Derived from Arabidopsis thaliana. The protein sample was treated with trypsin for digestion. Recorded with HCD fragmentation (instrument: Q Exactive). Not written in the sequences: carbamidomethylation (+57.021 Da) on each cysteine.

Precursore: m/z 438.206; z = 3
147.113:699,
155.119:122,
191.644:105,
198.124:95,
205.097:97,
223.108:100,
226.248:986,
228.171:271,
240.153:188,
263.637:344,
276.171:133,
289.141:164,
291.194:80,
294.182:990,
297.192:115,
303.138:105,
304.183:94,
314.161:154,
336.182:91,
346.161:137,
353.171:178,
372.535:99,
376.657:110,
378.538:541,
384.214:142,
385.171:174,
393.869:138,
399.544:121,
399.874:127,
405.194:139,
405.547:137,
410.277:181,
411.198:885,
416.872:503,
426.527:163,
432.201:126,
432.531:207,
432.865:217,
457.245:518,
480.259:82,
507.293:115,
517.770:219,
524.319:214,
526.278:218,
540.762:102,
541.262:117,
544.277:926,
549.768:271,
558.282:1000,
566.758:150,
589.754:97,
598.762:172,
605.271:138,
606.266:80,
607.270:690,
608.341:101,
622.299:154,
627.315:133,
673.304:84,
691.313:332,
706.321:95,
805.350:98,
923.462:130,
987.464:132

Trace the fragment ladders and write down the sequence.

Neutral precursor mass: 1311.596 Da, from m/z 438.206 at charge 3+.

We read the y series from the C-terminus, starting from water plus a proton (19.018):
y1 147.113: +128.095 = K
y2 294.182: +147.069 = F
y3 457.245: +163.063 = Y
y4 544.277: +87.032 = S
y5 691.313: +147.036 = M(+15.99)
y6 805.350: +114.037 = N
From the final y ion to the whole peptide (MH+): 507.25 = an open gap

The b ions, taken from the N-terminus, build up from a proton (1.007):
b2 228.171: +227.164 = a mass that would fit K + V
b 622.299: +394.128 = an open gap

From b 228.171, y 805.350 and the neutral mass: 280.09 = an open gap

Result: [227.164 Da][280.09 Da]NM[Oxidation]SYFK, incomplete where a mass is shown.

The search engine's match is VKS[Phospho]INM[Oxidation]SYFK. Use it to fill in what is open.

227.164 Da is VK, whose residues add up to 227.163.
280.09 Da is S[Phospho]I, whose residues add up to 280.082.
The whole peptide comes to 1311.593 Da, against 1311.596 measured.

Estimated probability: 0.99
Ion assignments:
| m/z | ion |
|---|---|
| 558.282 | y9-H3PO4 2+ |
| 294.182 | y2 |
| 544.277 | y4 |
| 147.113 | y1 |
| 607.270 | y9 2+ |
| 457.245 | y3 |
| 416.872 | p-CH4SO 3+ |
| 263.637 | y4-H2O 2+ |
| 691.313 | y5 |
| 228.171 | b2 |
| 432.865 | p-NH3 3+ 13C |
| 524.319 | b5-H3PO4 |
| 432.531 | p-NH3 3+ |
| 410.277 | b4-H3PO4 |
| 385.171 | b6 2+ |
| 598.762 | y9-NH3 2+ |
| 622.299 | b5 |
| 314.161 | y5-CH4SO 2+ |
| 605.271 | b5-NH3 |
| 405.547 | p-H3PO4 3+ |
| 346.161 | y5 2+ |
| 276.171 | y2-H2O |
| 627.315 | y5-CH4SO |
| 987.464 | y8-H3PO4 |
| 432.201 | p-H2O 3+ |
| 297.192 | b3-H3PO4 |
| 376.657 | b6-NH3 2+ |
| 303.138 | b5-NH3 2+ |
| 805.350 | y6 |
| 336.182 | b6-H3PO4 2+ |
| 673.304 | y5-H2O |